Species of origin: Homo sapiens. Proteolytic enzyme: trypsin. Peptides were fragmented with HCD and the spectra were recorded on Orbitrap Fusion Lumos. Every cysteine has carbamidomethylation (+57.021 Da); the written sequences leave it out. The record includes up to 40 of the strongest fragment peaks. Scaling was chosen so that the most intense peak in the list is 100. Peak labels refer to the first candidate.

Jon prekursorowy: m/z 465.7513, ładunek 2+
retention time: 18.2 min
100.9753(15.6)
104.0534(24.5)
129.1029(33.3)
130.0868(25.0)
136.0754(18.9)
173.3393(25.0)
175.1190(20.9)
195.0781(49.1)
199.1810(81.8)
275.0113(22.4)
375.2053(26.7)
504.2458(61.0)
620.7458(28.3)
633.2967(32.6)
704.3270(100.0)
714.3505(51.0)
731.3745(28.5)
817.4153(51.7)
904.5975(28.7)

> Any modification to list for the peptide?
No, nothing to report.

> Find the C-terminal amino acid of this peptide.
R (arginine).

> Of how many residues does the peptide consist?
The peptide has 8 residues.

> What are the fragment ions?
175.1190 is y1, 375.2053 is y3, 504.2458 is y4, 633.2967 is y5, 704.3270 is y6, 817.4153 is y7, 199.1810 is a2

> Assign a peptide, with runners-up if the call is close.
LLAEEEAR
P(correct): 0.99